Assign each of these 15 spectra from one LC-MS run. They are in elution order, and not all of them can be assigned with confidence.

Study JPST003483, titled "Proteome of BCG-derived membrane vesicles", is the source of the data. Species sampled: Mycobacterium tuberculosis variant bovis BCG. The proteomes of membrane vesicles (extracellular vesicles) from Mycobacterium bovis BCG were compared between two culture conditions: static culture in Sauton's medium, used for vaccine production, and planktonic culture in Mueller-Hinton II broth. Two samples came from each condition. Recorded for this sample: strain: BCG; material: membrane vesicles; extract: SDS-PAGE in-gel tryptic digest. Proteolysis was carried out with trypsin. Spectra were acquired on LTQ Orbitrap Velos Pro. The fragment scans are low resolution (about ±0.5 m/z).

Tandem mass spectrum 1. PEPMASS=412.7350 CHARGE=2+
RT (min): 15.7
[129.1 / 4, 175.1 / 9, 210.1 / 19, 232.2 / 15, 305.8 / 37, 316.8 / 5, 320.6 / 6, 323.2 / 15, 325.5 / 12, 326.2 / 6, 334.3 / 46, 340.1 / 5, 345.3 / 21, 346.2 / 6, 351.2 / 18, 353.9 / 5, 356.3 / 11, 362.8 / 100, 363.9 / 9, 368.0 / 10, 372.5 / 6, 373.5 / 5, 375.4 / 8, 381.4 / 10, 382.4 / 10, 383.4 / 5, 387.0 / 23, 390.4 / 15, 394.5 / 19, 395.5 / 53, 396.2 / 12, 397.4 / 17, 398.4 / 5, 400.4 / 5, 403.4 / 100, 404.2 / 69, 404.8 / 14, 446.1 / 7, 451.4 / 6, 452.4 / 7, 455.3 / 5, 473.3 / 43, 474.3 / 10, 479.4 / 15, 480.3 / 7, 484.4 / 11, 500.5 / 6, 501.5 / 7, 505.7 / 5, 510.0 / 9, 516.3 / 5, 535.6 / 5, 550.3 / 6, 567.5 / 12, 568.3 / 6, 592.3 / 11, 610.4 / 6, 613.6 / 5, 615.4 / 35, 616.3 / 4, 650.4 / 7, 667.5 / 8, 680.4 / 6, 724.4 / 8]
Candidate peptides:
#1 VGGHQLGR at M+1, 99%
Mods: none
Source protein: Uncharacterized protein (Q7BUC1)
What each peak is: 362.8 (y7²⁺) | 403.4 (p-H2O²⁺) | 334.3 (y6²⁺) | 473.3 (y4) | 305.8 (y5²⁺) | 345.3 (y3) | 351.2 (b4) | 323.2 (a4) | 232.2 (y2) | 479.4 (b5) | 592.3 (b6) | 474.3 (y4 M+1) | 175.1 (y1) | 724.4 (y7) | 667.5 (y6) | 650.4 (y6-NH3) | 610.4 (y5) | 455.3 (y4-H2O) | 129.1 (a2)

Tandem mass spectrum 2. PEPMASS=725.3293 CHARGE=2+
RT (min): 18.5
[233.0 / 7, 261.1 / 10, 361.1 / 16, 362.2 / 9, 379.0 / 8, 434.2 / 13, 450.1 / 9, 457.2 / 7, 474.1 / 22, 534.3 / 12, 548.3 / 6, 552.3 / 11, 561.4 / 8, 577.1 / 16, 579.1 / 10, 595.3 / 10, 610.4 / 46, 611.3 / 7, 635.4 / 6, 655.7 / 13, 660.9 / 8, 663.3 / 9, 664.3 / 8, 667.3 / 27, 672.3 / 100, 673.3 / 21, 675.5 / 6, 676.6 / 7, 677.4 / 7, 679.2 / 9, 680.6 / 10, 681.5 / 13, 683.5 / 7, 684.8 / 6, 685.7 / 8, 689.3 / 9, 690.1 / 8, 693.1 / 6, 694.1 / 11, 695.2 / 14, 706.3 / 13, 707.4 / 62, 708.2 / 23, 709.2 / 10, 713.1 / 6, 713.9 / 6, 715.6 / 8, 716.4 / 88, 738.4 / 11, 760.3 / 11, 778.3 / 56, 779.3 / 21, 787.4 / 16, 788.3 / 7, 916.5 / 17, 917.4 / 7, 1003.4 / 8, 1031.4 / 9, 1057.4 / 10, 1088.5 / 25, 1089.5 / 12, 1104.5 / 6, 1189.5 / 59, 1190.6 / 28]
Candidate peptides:
#1 PYTGDEDPQTAQK, 99%
Mods: none
Source protein: Mycosin-5 (mycP5, O53945)
Termini: one end was not made by the enzyme
What each peak is: 672.3 (y6) | 716.4 (p-H2O²⁺) | 1189.5 (y11) | 778.3 (b7) | 1190.6 (y11 M+1) | 1088.5 (y10) | 673.3 (y6 M+1) | 779.3 (b7 M+1) | 916.5 (y8) | 787.4 (y7) | 1089.5 (y10 M+1) | 534.3 (b5) | 760.3 (b7-H2O) | 595.3 (y11²⁺) | 261.1 (b2) | 663.3 (b6) | 1031.4 (y9) | 1003.4 (b9) | 917.4 (y8 M+1) | 788.3 (y7 M+1) | 233.0 (a2) | 635.4 (a6) | 1104.5 (b10)

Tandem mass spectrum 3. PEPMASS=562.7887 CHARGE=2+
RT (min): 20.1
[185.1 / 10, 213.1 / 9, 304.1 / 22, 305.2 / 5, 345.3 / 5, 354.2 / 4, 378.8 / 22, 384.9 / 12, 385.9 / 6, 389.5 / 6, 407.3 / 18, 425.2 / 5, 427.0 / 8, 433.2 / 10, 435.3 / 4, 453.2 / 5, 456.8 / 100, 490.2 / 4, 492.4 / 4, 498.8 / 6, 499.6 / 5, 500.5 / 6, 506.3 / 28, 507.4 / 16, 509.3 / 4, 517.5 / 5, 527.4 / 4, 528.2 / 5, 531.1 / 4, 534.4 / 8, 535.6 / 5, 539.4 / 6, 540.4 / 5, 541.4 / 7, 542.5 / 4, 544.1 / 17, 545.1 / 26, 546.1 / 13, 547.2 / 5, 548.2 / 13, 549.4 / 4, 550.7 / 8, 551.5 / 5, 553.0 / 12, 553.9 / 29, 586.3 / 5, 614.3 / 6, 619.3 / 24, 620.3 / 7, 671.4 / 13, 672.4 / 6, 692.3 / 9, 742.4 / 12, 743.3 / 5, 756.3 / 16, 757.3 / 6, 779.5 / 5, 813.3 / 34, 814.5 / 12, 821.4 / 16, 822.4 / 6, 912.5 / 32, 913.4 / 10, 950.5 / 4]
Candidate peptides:
#1 LVVGHADEER, 99%
Mods: none
Source protein: Proteasome-associated ATPase (mpa, P9WQN5)
Termini: one end was not made by the enzyme
What each peak is: 456.8 (y8²⁺) | 813.3 (y7) | 912.5 (y8) | 553.9 (p-H2O²⁺) | 506.3 (b5) | 619.3 (y5) | 304.1 (y2) | 378.8 (y6²⁺) | 407.3 (y7²⁺) | 821.4 (b8) | 756.3 (y6) | 548.2 (y4) | 814.5 (y7 M+1) | 913.4 (y8 M+1) | 433.2 (y3) | 185.1 (a2) | 692.3 (b7) | 213.1 (b2) | 620.3 (y5 M+1) | 757.3 (y6 M+1) | 822.4 (b8 M+1) | 950.5 (b9) | 531.1 (y4-NH3)

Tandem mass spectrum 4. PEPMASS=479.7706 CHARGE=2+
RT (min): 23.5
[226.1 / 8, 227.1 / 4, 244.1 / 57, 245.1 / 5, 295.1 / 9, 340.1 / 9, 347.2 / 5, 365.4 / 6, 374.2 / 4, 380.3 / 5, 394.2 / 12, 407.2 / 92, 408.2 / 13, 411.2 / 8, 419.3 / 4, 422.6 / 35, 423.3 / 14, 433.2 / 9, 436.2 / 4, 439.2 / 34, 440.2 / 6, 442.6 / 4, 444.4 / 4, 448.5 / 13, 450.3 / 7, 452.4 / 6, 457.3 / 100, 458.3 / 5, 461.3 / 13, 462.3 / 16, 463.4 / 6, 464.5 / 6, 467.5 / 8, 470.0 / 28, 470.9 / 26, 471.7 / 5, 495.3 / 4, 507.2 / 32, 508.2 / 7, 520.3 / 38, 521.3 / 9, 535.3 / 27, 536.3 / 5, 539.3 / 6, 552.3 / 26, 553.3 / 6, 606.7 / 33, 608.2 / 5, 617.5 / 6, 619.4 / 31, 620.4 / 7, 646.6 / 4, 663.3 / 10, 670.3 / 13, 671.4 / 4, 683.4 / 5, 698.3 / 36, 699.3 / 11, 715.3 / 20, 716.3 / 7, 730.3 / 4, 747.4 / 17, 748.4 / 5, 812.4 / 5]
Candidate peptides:
#1 [Carbamidomethyl]-GPQVIYPK, 70%
#2 none of these, 30%
What each peak is: 407.2 (y3) | 244.1 (y2) | 520.3 (y4) | 698.3 (b6-NH3) | 422.6 (y7²⁺) | 439.2 (b4) | 619.4 (y5) | 535.3 (b5-NH3) | 552.3 (b5) | 715.3 (b6) | 747.4 (y6) | 408.2 (y3 M+1) | 699.3 (b6-NH3 M+1) | 521.3 (y4 M+1) | 340.1 (b3) | 411.2 (a4) | 716.3 (b6 M+1) | 620.4 (y5 M+1) | 440.2 (b4 M+1) | 553.3 (b5 M+1) | 748.4 (y6 M+1) | 536.3 (b5-NH3 M+1) | 812.4 (b7) | 374.2 (y6²⁺)

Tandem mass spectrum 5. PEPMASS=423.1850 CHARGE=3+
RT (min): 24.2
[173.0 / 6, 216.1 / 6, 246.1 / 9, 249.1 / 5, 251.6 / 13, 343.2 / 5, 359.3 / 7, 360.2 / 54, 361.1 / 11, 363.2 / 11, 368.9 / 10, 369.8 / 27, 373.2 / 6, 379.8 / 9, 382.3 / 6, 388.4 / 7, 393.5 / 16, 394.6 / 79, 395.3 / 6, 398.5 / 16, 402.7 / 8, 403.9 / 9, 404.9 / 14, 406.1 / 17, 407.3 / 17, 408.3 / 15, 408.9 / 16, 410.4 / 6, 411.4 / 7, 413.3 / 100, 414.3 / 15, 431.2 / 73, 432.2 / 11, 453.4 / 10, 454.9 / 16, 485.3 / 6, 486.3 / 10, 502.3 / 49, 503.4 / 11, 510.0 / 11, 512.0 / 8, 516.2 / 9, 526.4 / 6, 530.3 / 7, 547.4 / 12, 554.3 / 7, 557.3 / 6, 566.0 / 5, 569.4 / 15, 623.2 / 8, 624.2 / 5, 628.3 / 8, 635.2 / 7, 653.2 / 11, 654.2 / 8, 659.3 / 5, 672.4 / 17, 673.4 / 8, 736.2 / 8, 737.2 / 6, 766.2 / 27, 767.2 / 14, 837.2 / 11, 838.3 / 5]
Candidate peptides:
#1 HVFESLAANAR with an iron(III) ion in place of three protons (+52.911 Da) (unlocalised), 90%
Source protein: Imidazoleglycerol-phosphate dehydratase (hisB, P9WML9)
What each peak is: 413.3 (y4-H2O) | 431.2 (y4) | 360.2 (y3) | 502.3 (y5) | 766.2 (b6) | 454.9 (b8²⁺) | 414.3 (y4-H2O M+1) | 767.2 (b6 M+1) | 251.6 (y5²⁺) | 547.4 (b10²⁺) | 503.4 (y5 M+1) | 432.2 (y4 M+1) | 361.1 (y3 M+1) | 653.2 (b5) | 837.2 (b7) | 516.2 (y9²⁺) | 246.1 (y2) | 635.2 (b5-H2O) | 216.1 (y4²⁺) | 838.3 (b7 M+1)

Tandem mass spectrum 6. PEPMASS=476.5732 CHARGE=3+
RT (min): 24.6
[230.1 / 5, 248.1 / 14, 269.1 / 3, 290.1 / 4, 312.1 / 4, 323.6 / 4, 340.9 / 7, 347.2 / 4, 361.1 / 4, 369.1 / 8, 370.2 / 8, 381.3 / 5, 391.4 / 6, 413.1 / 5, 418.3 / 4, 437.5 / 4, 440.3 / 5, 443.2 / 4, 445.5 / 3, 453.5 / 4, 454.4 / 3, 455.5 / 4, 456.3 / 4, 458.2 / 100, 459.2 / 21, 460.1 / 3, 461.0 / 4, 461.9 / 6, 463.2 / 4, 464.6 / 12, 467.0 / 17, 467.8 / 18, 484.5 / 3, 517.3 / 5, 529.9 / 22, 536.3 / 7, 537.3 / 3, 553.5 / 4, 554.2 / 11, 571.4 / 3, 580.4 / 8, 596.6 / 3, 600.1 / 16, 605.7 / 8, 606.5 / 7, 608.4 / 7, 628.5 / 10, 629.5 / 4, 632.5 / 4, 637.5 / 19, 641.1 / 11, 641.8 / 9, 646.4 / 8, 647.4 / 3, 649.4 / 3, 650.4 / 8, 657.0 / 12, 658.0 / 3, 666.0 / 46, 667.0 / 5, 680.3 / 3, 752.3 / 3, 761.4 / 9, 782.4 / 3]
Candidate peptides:
#1 PGNTPSLDEVRDK, 99%
Mods: none
Source protein: PspA protein (pspA, P9WHP5)
Termini: one end was not made by the enzyme
What each peak is: 666.0 (y12²⁺) | 529.9 (y9²⁺) | 637.5 (y11²⁺) | 467.0 (b5) | 657.0 (y12-H2O²⁺) | 554.2 (b6) | 641.1 (b12²⁺) | 761.4 (y6) | 580.4 (y10²⁺) | 646.4 (y5) | 370.2 (b4) | 517.3 (y4) | 418.3 (y3) | 647.4 (y5 M+1) | 782.4 (b8) | 269.1 (b3)

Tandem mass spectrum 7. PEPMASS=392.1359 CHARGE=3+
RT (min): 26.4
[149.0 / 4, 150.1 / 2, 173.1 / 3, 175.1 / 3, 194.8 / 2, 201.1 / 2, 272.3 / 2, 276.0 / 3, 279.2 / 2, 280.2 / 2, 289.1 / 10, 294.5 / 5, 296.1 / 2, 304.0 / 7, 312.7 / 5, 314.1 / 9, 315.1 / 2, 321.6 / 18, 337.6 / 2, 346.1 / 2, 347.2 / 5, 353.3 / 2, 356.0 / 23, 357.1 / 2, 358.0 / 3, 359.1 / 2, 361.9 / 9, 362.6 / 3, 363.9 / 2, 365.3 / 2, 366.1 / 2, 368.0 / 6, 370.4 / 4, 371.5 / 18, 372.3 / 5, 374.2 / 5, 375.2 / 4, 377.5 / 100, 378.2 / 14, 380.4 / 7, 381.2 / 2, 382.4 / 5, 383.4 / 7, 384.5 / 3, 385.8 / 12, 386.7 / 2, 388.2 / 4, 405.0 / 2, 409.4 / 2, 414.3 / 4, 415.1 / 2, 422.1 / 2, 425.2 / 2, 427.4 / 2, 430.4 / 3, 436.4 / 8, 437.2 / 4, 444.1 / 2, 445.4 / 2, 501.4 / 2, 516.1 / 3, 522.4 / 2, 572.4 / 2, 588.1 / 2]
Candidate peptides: no confident match

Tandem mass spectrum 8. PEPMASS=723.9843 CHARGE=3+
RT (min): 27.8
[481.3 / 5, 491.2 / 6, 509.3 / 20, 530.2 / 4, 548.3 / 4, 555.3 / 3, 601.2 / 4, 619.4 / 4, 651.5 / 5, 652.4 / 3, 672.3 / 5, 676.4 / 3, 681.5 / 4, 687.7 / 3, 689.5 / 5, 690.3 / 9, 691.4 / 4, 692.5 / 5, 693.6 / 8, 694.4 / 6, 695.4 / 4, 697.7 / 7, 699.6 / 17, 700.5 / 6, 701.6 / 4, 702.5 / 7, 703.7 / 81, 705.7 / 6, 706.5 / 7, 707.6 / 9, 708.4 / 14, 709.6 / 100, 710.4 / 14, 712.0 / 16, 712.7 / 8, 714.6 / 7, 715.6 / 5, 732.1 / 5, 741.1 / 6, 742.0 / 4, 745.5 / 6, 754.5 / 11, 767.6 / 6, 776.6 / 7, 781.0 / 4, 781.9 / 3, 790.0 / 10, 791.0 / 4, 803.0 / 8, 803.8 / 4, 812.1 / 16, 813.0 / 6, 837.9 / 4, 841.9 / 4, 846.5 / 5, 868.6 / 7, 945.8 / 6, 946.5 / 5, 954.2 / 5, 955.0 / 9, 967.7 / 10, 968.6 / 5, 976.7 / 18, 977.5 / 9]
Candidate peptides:
#1 SMSELAAPGNTPSLDEVRDK with an iron(III) ion in place of three protons (+52.911 Da) (unlocalised), 40%
#2 none of these, 60%
What each peak is: 976.7 (y18²⁺) | 812.1 (y15²⁺) | 955.0 (b18²⁺) | 690.3 (b7) | 803.0 (y15-H2O²⁺) | 691.4 (b7 M+1) | 619.4 (b6) | 548.3 (b5)

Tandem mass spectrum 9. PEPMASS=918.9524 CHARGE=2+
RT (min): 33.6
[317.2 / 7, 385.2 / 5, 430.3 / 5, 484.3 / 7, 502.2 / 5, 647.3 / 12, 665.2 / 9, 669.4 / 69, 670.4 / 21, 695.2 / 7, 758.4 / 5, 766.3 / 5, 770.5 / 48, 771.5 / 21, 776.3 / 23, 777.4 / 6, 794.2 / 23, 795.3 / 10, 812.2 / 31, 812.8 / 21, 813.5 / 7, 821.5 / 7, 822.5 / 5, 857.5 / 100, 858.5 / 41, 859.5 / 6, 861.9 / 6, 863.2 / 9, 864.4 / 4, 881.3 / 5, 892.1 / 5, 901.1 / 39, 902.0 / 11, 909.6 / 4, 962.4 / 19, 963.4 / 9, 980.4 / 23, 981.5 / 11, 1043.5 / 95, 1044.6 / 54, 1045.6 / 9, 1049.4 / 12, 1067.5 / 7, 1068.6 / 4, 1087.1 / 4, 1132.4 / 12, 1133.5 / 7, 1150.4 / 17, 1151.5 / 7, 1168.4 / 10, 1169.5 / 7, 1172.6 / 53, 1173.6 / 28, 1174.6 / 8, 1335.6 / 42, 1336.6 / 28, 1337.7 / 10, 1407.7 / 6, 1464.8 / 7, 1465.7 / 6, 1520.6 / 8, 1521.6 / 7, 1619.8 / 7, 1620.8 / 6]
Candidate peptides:
#1 VN[Deamidated]GTEYEWSTPAALVAK, 90%
Mods: deamidation on N2
What each peak is: 857.5 (y9) | 1043.5 (y10) | 669.4 (y7) | 1044.6 (y10 M+1) | 1172.6 (y11) | 770.5 (y8) | 1335.6 (y12) | 858.5 (y9 M+1) | 812.2 (y15²⁺) | 1173.6 (y11 M+1) | 1336.6 (y12 M+1) | 776.3 (b7-H2O) | 980.4 (b8) | 794.2 (b7) | 670.4 (y7 M+1) | 771.5 (y8 M+1) | 962.4 (b8-H2O) | 1150.4 (b10-H2O) | 647.3 (b6-H2O) | 1049.4 (b9-H2O) | 981.5 (b8 M+1) | 1168.4 (b10) | 795.3 (b7 M+1) | 665.2 (b6) | 1520.6 (b14) | 1067.5 (b9) | 1464.8 (y13) | 317.2 (y3) | 1169.5 (b10 M+1) | 1619.8 (b15) | 1521.6 (b14 M+1) | 1465.7 (y13 M+1) | 1407.7 (b13) | 1620.8 (b15 M+1) | 766.3 (a7) | 430.3 (y4) | 502.2 (b5) | 1068.6 (b9 M+1)

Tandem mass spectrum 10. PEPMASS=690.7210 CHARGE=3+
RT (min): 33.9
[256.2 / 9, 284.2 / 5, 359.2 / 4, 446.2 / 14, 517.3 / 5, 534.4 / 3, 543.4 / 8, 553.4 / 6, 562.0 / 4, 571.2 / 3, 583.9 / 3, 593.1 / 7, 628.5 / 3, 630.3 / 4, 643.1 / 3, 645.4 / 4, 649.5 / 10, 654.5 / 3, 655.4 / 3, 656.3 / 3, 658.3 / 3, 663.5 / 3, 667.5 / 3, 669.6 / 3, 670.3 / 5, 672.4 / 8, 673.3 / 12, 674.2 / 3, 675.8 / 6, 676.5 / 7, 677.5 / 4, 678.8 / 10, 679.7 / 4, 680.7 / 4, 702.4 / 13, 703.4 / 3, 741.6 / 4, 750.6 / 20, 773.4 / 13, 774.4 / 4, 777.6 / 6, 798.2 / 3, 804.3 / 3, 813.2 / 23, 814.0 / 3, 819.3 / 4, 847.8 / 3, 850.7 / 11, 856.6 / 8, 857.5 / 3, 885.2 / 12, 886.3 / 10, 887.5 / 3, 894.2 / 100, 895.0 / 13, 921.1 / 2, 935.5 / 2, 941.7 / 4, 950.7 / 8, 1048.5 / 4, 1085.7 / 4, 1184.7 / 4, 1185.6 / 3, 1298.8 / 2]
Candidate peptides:
#1 [Carbamidomethyl]-LLSSILTYHVIAGQASPSR, 75%
#2 none of these, 25%
What each peak is: 894.2 (y17²⁺) | 813.2 (b15²⁺) | 750.6 (y14²⁺) | 446.2 (y4) | 702.4 (y7) | 773.4 (y8) | 885.2 (y17-H2O²⁺) | 850.7 (y16²⁺) | 649.5 (b11²⁺) | 256.2 (a2) | 856.6 (b16²⁺) | 950.7 (y18²⁺) | 777.6 (b14²⁺) | 284.2 (b2) | 517.3 (y5) | 1184.7 (b10) | 774.4 (y8 M+1) | 359.2 (y3) | 1085.7 (b9) | 645.4 (y6) | 571.2 (b5) | 703.4 (y7 M+1) | 1185.6 (b10 M+1)

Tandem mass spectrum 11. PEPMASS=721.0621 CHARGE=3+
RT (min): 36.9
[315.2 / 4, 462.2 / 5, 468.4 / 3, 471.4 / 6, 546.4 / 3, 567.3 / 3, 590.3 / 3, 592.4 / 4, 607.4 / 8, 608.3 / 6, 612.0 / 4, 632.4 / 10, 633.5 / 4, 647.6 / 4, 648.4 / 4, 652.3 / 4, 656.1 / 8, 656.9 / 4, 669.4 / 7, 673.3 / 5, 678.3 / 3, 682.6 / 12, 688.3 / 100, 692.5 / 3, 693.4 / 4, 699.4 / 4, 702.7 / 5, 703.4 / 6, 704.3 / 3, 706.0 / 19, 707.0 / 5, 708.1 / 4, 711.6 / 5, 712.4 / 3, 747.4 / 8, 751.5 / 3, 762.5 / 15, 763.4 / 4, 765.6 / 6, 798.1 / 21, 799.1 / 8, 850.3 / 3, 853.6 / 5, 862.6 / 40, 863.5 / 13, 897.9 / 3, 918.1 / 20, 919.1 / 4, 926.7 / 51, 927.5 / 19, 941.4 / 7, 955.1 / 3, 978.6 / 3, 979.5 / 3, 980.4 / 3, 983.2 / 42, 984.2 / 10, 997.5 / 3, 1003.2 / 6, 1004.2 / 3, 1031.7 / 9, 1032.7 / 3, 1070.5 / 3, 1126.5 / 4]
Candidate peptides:
#1 VPIQEALVQLEH[Carbamidomethyl]DGIVSTR, 75%
#2 none of these, 25%
What each peak is: 688.3 (y18³⁺) | 926.7 (y16²⁺) | 983.2 (y17²⁺) | 862.6 (y15²⁺) | 798.1 (y14²⁺) | 706.0 (y12²⁺) | 762.5 (y13²⁺) | 632.4 (y6) | 1031.7 (y18²⁺) | 747.4 (y7) | 941.4 (y8) | 765.6 (b13²⁺) | 462.2 (y4) | 592.4 (y10²⁺) | 633.5 (y6 M+1) | 1070.5 (y9) | 751.5 (b7) | 567.3 (b5) | 978.6 (b9)

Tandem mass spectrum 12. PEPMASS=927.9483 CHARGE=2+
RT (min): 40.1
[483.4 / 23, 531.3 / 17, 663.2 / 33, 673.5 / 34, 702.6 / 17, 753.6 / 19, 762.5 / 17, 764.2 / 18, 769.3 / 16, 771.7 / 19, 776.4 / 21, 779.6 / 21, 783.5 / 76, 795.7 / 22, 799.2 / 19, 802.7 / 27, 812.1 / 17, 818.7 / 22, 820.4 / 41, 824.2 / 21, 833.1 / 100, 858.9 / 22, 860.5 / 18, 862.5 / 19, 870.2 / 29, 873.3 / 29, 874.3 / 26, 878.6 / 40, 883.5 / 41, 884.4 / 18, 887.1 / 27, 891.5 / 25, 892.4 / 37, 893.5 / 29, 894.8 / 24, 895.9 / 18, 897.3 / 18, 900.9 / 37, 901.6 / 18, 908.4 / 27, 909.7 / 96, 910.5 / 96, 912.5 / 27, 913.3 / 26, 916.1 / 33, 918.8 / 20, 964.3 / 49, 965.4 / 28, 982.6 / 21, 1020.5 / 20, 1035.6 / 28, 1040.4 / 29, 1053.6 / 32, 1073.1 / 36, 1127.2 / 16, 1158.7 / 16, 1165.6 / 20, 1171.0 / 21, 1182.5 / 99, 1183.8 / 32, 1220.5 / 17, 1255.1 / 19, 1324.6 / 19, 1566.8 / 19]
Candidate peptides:
#1 ATEYNNAAEAFAAQLVTA, 90%
Mods: none
Source protein: PspA protein (pspA, P9WHP5)
Termini: one end was not made by the enzyme
What each peak is: 1182.5 (b11) | 964.3 (b9) | 820.4 (y8) | 673.5 (y7) | 1035.6 (b10) | 965.4 (b9 M+1) | 891.5 (y9) | 1020.5 (y10) | 918.8 (p-H2O²⁺) | 1324.6 (b13) | 764.2 (b7) | 531.3 (y5)

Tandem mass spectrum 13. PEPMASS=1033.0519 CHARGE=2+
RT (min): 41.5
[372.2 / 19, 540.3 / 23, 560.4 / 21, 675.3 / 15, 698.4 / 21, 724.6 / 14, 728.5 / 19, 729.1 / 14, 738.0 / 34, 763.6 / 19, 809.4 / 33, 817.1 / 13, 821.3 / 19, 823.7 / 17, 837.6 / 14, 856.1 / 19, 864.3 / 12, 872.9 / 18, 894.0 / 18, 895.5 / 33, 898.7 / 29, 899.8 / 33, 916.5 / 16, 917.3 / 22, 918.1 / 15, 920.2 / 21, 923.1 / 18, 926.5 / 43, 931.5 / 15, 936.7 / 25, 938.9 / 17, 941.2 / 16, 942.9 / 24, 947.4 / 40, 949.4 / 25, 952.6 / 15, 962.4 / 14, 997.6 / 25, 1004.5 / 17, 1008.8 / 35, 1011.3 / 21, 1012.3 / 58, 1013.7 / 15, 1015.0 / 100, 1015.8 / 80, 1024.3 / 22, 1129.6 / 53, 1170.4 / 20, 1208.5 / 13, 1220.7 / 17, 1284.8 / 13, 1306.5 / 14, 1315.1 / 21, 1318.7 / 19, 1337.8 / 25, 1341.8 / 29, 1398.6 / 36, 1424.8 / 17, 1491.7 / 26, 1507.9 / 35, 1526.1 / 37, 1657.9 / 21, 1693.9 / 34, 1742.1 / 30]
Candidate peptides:
#1 LPITLWIVDTNASTPAPAAN, 90%
Mods: none
Source protein: Putative diacylated glycolipid transporter LprF (lprF, P9WK47)
Termini: one end was not made by the enzyme
What each peak is: 1129.6 (y12) | 1526.1 (b14) | 1507.9 (b14-H2O) | 1693.9 (b16) | 1742.1 (y17) | 1341.8 (y14) | 936.7 (b8) | 1337.8 (b12) | 997.6 (y11-NH3) | 540.3 (y6) | 1024.3 (p-H2O²⁺) | 372.2 (y4) | 728.5 (y8) | 1424.8 (b13) | 837.6 (b7) | 724.6 (b6)

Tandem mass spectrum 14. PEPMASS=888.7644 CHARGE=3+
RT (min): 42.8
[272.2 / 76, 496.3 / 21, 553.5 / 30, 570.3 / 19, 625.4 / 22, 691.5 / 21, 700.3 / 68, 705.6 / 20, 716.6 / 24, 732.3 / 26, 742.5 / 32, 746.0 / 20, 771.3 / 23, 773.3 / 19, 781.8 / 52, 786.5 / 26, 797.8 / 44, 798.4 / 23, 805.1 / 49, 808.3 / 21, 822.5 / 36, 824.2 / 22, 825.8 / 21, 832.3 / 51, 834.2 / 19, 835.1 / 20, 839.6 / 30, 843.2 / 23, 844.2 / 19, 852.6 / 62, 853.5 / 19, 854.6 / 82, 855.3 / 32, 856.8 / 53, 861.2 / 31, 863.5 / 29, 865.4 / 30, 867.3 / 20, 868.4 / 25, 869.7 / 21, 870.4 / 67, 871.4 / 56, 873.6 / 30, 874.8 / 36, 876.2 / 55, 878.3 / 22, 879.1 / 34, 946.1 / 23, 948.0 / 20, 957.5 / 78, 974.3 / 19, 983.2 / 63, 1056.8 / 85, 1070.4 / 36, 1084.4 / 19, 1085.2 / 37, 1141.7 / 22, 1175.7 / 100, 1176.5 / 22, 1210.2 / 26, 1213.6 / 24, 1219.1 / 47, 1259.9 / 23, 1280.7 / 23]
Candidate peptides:
#1 NLSPN[Deamidated]GGDKPTGELAAAIADAFGSFDK, 70%
#2 none of these, 30%
What each peak is: 1175.7 (y24²⁺) | 1056.8 (b22²⁺) | 854.6 (b18²⁺) | 957.5 (y9) | 700.3 (y6) | 983.2 (b21²⁺) | 1219.1 (y25²⁺) | 797.8 (b17²⁺) | 1085.2 (b23²⁺) | 1070.4 (y10) | 1210.2 (y25-H2O²⁺) | 868.4 (y8-H2O) | 946.1 (y19-H2O²⁺) | 771.3 (y7) | 1259.9 (b26²⁺) | 1141.7 (y11) | 496.3 (y4) | 691.5 (b14²⁺) | 867.3 (b9-NH3) | 570.3 (b12²⁺)

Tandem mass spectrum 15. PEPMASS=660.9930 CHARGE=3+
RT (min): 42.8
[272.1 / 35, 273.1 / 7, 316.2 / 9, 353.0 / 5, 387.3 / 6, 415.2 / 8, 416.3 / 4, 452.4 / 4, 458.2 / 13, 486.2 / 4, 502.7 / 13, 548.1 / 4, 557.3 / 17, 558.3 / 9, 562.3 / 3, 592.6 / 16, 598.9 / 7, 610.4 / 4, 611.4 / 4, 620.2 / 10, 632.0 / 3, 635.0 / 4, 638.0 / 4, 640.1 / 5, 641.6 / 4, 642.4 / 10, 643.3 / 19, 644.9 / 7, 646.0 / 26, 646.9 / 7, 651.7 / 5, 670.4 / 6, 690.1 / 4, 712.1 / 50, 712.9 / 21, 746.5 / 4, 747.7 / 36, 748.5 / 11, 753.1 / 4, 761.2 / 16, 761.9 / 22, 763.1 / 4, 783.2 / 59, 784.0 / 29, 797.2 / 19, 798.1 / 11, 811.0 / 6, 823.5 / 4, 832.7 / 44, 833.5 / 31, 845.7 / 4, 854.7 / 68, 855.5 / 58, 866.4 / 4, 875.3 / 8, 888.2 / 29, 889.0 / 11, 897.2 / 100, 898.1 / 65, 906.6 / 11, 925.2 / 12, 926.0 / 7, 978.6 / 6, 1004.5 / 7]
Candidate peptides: not identified